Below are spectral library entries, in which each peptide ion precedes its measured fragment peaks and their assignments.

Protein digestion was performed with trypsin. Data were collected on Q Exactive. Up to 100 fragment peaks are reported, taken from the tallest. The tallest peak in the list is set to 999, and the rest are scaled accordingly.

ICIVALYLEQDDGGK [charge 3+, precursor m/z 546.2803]
101.0710; 46 [Imm-Q]
102.0550; 139 [Imm-E]
103.8500; 45
110.0710; 581
119.0490; 53
120.0800; 315
122.2810; 47
127.6560; 55
129.1020; 292 [y1-H2O]
130.0640; 174
130.0860; 111 [y1-NH3]
132.0800; 62
133.0850; 99
133.3890; 44
136.0750; 999 [Imm-Y]
139.5280; 40
143.1170; 106
146.0820; 43
147.1120; 218 [y1]
158.0920; 42
159.0910; 372
160.6840; 38
166.0850; 43
169.1320; 99
170.0590; 235
171.1120; 91
173.1280; 71
175.1180; 238
183.1480; 64
185.1280; 54
185.1640; 58
186.1220; 66 [y2-H2O]
189.1040; 124 [a2]
197.1280; 102
197.3100; 54
200.1380; 38
201.1230; 50
202.0860; 52
204.1340; 63 [y2]
208.4260; 54
211.1440; 92
213.1590; 49
215.1380; 89
217.1000; 130 [b2]
220.5100; 53
232.1410; 66
233.1270; 43
233.1640; 60
233.6740; 46
243.1340; 45
249.1600; 61
261.1570; 85 [y3]
281.0650; 42
300.1170; 50
321.1740; 82
330.1850; 39 [b3]
342.1840; 45
344.5260; 148
348.1900; 46 [int. ALY]
362.2060; 46
370.5290; 123
375.1640; 212
376.1810; 169 [y4]
386.1780; 90
387.2050; 272 [int. CIVA]
388.2530; 45
399.5810; 102
401.2190; 122
429.2500; 63 [b4]
432.1850; 75
451.1950; 44
468.9550; 62
472.2920; 50 [a5]
491.2070; 144 [y5]
500.2880; 243 [b5]
501.1980; 37
505.2440; 102
510.6240; 49
558.2240; 260
564.2770; 136
601.2670; 65
601.3640; 59
602.2410; 180 [y6-NH3]
604.3160; 78
613.3720; 75 [b6]
619.2650; 176 [y6]
657.2940; 110
663.3480; 57
674.3880; 37
675.3920; 53
730.3040; 59 [y7-H2O]
748.3010; 181 [y7]
761.4020; 54
787.4710; 38
788.4730; 65
789.4770; 66
861.3900; 158 [y8]
903.4990; 111
904.5020; 194
1024.4470; 53 [y9]
Probability correct: 99%

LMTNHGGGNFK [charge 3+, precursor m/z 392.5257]
104.0530; 145 [Imm-M]
108.0170; 33
110.0710; 333 [Imm-H]
112.4730; 24
117.2030; 24
120.0810; 372 [Imm-F]
122.2460; 43
124.1120; 87
127.6220; 44
129.0650; 33
129.1020; 428 [y1-H2O]
130.0860; 229 [y1-NH3]
133.3580; 34
138.0550; 110
139.4870; 68
146.0420; 27
146.0540; 23
147.1120; 361 [y1]
149.0230; 631
153.0840; 39
157.1330; 31
160.0780; 83
160.6470; 28
167.0330; 151
168.7720; 23
169.1330; 999
175.1180; 61
177.5430; 28
187.0160; 33
195.0860; 26
197.2490; 38
199.0700; 40
202.0520; 32
205.1000; 58
208.3660; 58
215.0850; 26
216.0970; 47
217.1360; 365 [a2]
219.0800; 33
220.4540; 35
224.1140; 25
233.0950; 23
233.6010; 65
247.9790; 47
252.1090; 24 [int. HGG]
260.1970; 38
263.7010; 39
281.0020; 63
300.0580; 60
321.0810; 70
321.1220; 34
329.1930; 23
344.4430; 169
353.1560; 47 [int. TNH]
357.0670; 83
358.6760; 127 [y7(2+)]
359.0650; 34
370.4450; 97
374.8850; 33
398.6720; 50
399.4490; 64
399.5070; 35
415.6970; 63 [y8(2+)]
423.1740; 34
432.0720; 74
433.1800; 32 [b9-NH3(2+)]
448.6980; 26
449.1910; 31
456.1990; 40
457.7090; 87 [y9-NH3(2+)]
462.2520; 84
465.2440; 23 [y4]
466.2210; 79 [y9(2+)]
468.8460; 46
494.2590; 29
510.4500; 22
513.1890; 31
522.2650; 96 [y5]
523.2270; 25 [y10-NH3(2+)]
531.7410; 128 [y10(2+)]
537.2150; 23
557.9370; 42
562.2620; 25 [y6-NH3]
565.2950; 95
570.2390; 50
575.3410; 24
579.2870; 530 [y6]
582.2060; 24
593.2450; 24
600.2180; 57
602.3230; 53
612.3760; 22
621.2370; 31
638.2620; 38
716.3520; 75 [y7]
769.3050; 51
830.3910; 55 [y8]
888.3760; 25
916.3670; 36
931.4350; 44 [y9]
Probability correct: 99%

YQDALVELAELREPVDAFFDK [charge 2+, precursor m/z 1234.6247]
103.8210; 112
108.0150; 119
112.4690; 123
117.2040; 89
120.0810; 321 [Imm-F]
122.2360; 101
122.2450; 118
127.6080; 99
127.6180; 193
129.1020; 277 [y1-H2O]
130.0860; 242 [y1-NH3]
133.3500; 185
136.0750; 776 [Imm-Y]
139.4740; 239
139.4860; 92
146.0370; 192
147.1130; 459 [y1]
153.0740; 156
160.6340; 125
168.7670; 95
177.5320; 124
181.0970; 283
186.9980; 154
197.2440; 221
208.3580; 271
220.4340; 300
233.5920; 270
247.9640; 269
262.1420; 220 [y2]
263.7050; 269
280.9920; 286
292.1310; 111 [b2]
300.0370; 355
321.0860; 473
344.4310; 696
370.3680; 94
370.4160; 509
399.2240; 314 [int. DALV]
399.4100; 90
399.4580; 450
407.1550; 681 [b3]
409.2070; 901 [y3]
411.1880; 159
428.2130; 182 [int. QDAL]
432.0010; 91
432.0530; 330
450.1960; 133 [a4]
461.1650; 145 [b4-NH3]
463.2180; 151
468.8100; 249
478.1910; 552 [b4]
510.4730; 206
527.2810; 92
528.2690; 117
546.2580; 109
556.2750; 545 [y4]
557.9360; 167
563.2830; 335 [a5]
574.2610; 90
591.2770; 421 [b5]
601.3120; 85
612.3490; 151
627.3120; 999 [y5]
645.3290; 122
675.1180; 122
690.3510; 92 [b6]
742.3370; 109 [y6]
819.3890; 88 [b7]
910.4660; 140
932.4670; 138 [b8]
938.4570; 411 [y8]
1031.5360; 182 [y18(2+)]
1067.5040; 141 [y9]
1077.4930; 101
1090.0540; 101
1152.5850; 140
1153.5850; 149
1223.6040; 241 [y10]
1225.6050; 149 [precursor-H2O(2+)]
1226.1000; 273 [precursor-NH3(2+)]
1251.6510; 109
1336.6840; 179 [y11]
1391.6479; 111
1401.7310; 115 [b12]
1465.7260; 260 [y12]
1503.7590; 93
1530.7690; 248 [b13]
1536.7590; 362 [y13]
1538.7280; 86
1632.7960; 110 [y14-NH3]
1649.8540; 322 [y14]
1657.3800; 99
1726.8831; 141 [b15]
1778.8900; 458 [y15]
1780.8650; 170
1841.9210; 316 [b16]
1877.9410; 231 [y16]
1913.9561; 87
2060.0391; 108 [b18]
2061.0061; 124
Probability correct: 99%

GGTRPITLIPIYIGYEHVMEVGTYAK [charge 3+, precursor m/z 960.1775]
102.0550; 78 [Imm-E]
103.8370; 177
104.0530; 103 [Imm-M]
108.0360; 186
110.0710; 410 [Imm-H]
112.4870; 133
112.4940; 81
117.2260; 175
120.0800; 123
122.2630; 141
122.2710; 127
127.6410; 280
129.1020; 410 [y1-H2O]
130.0850; 196 [y1-NH3]
133.0850; 183
133.3690; 81
133.3790; 229
136.0750; 954 [Imm-Y]
139.5080; 412
146.0680; 239
146.0800; 130
147.1120; 355 [y1]
153.1010; 77
153.1130; 250
160.6670; 141
160.6790; 85
168.8060; 122
175.1180; 168
177.5670; 136
177.5810; 83
183.1480; 320
186.1230; 146
187.0430; 228
197.2810; 167
200.1020; 143
200.1380; 123 [y2-H2O]
208.3870; 98
208.4050; 301
211.1430; 313
215.1380; 76
218.1500; 307 [y2]
220.4730; 265
233.6460; 323
244.0930; 182
248.0080; 247
263.7360; 114
263.7650; 323
267.1100; 67
281.0390; 284
300.0710; 113
300.1000; 419
321.1380; 375
321.1780; 152
344.4620; 138
344.5020; 942
361.7560; 71
370.4700; 355
370.5220; 225
370.5530; 112
372.1980; 106 [b4]
374.2070; 219 [int. PIY]
381.2090; 158 [y3]
399.5430; 621
432.1120; 186
432.1740; 198
468.9080; 328
503.8090; 87 [b10(2+)]
510.5260; 92
510.6010; 115
539.2780; 140 [y5]
556.2930; 68
558.0340; 219
612.3960; 95
612.4850; 96
638.3530; 155 [y6]
650.3870; 71
675.2190; 167
748.2210; 72
796.4660; 135 [b8]
833.6070; 90
880.4140; 85 [y15(2+)]
881.5550; 111 [a9]
898.4170; 355 [y8]
909.5470; 999 [b9]
945.4370; 78
987.4660; 96
997.4870; 250 [y9]
998.4760; 127
1059.4880; 90
1092.6890; 87
1119.6780; 304 [b11]
1120.6670; 169
1125.5649; 84
1134.5410; 205 [y10]
1282.7260; 136 [b12]
1395.8120; 91 [b13]
1453.8270; 80
1483.6620; 209 [y13]
1744.9230; 113 [b16]
2068.9241; 86
Probability correct: 99%

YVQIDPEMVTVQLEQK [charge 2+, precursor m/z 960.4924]
101.0710; 548 [Imm-Q]
110.0710; 19
120.0810; 48
129.0650; 29
129.1020; 80 [y1-H2O]
130.0860; 26 [y1-NH3]
136.0750; 385 [Imm-Y]
139.4590; 22
146.0220; 20
147.1120; 59 [y1]
193.1070; 19
196.1440; 44
197.1280; 125
197.2260; 20
199.1070; 24 [int. PE-CO]
201.1230; 20 [int. VT]
208.3360; 23
214.1540; 179 [int. QI-CO]
219.1500; 33
220.4150; 24
224.1390; 19
225.1230; 77
227.1020; 69 [int. PE]
228.1340; 117 [int. VQ]
233.5740; 20
235.1440; 400 [a2]
242.1500; 65 [int. QI]
246.1560; 18
258.1450; 22 [y2-NH3]
263.1390; 135 [b2]
275.1710; 22 [y2]
321.0280; 21
321.0710; 21
339.1660; 132
340.1490; 63
344.3680; 36
344.4160; 28
357.1760; 261 [int. QID]
358.1430; 51 [int. PEM]
363.2020; 21 [a3]
365.2180; 18
369.2140; 27
370.3500; 27
370.4030; 18
371.1910; 25 [int. QLE]
373.1870; 20 [b3-H2O]
386.2030; 72 [y3-H2O]
391.1970; 999 [b3]
393.2100; 22
399.3880; 23
404.2120; 57 [y3]
429.2150; 24
431.9780; 21
450.2330; 64
456.2440; 43 [int. VQID]
457.2080; 74 [int. PEMV]
473.1680; 32 [int. DPEM]
476.2860; 39 [a4]
499.2480; 20 [int. QLEQ]
504.2800; 71 [b4]
517.2970; 134 [y4]
540.2470; 62
558.2560; 29 [int. PEMVT]
566.2430; 52
571.3020; 28
572.2350; 55
613.2940; 23
619.3080; 115 [b5]
627.3480; 50 [y5-H2O]
628.3290; 65 [y5-NH3]
639.3170; 37
645.3560; 170 [y5]
655.2750; 19
657.3280; 30 [int. PEMVTV]
744.4270; 40 [y6]
754.3410; 23
785.3850; 23
820.4190; 24 [y14-H2O(2+)]
845.4730; 230 [y7]
880.4540; 19
898.4720; 35
900.4100; 27
928.5180; 35
929.4710; 23
944.5380; 153 [y8]
1013.5000; 40
1014.4860; 17
1027.5070; 37
1075.5760; 113 [y9]
1142.5790; 29
1155.5580; 19
1204.6250; 44 [y10]
1283.6520; 23 [y11-H2O]
1284.6570; 33 [y11-NH3]
1301.6720; 607 [y11]
1416.6990; 257 [y12]
1529.7810; 114 [y13]
1531.7550; 17
1640.7920; 17
1657.8020; 18
Probability correct: 99%

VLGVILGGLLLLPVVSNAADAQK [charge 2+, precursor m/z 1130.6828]
103.8240; 36
108.0170; 44
122.2450; 49
127.6140; 43
129.1020; 86 [y1-H2O]
133.3530; 50
136.0750; 47
139.4850; 87
146.0440; 57
153.0910; 34
159.0910; 153
175.1180; 61
185.1640; 61 [a2]
187.0120; 42
197.1280; 40 [int. PV]
197.2520; 52
208.3560; 38
213.1590; 91 [b2]
220.4490; 68
227.1020; 38
233.6020; 79
247.9630; 46
263.7240; 57
270.1810; 76 [b3]
281.0030; 73
300.0340; 67
321.1120; 103
341.2530; 66 [a4]
344.4440; 190
346.2080; 39 [y3]
355.2690; 42
369.2490; 195 [b4]
370.4100; 90
370.4610; 44
383.2660; 184 [int. LGVI]
399.4890; 96
426.3060; 41
432.0700; 83
437.3100; 126 [int. LLLP]
440.2850; 85
451.3280; 33
454.2960; 61
454.3410; 49
461.2340; 72 [y4]
468.3530; 38
468.7950; 36
482.3310; 190 [b5]
496.2400; 35
496.3460; 103
510.5010; 52
532.2700; 72 [y5]
539.2760; 42
539.3610; 57
550.3940; 79
553.3710; 106
557.9290; 41
567.3790; 117
595.4140; 80 [b6]
596.3740; 73
603.3110; 61 [y6]
610.3900; 109
611.3010; 36
666.4520; 44
709.4570; 46 [b8]
723.4780; 57
775.4310; 36
799.3930; 38
804.3930; 111 [y8]
822.5440; 179 [b9]
836.5600; 105
855.4140; 41
856.4200; 85
867.4540; 40
903.4480; 84 [y9]
935.6230; 196 [b10]
949.6430; 85
953.4590; 40
979.5070; 77
985.4580; 54
1004.4990; 35
1048.7100; 94 [b11]
1081.5430; 37
1082.5450; 79 [y11-NH3]
1094.5520; 61
1095.5380; 44
1098.4740; 37
1099.5699; 999 [y11]
1112.5930; 92
1212.6541; 351 [y12]
1223.5770; 75
1286.5690; 67
1325.7371; 194 [y13]
1327.7250; 39
1438.8180; 134 [y14]
1551.8929; 45 [y15]
1608.8920; 53
1665.9520; 153 [y17]
1667.9160; 60
1779.0389; 71 [y18]
1779.9950; 46
Probability correct: 99%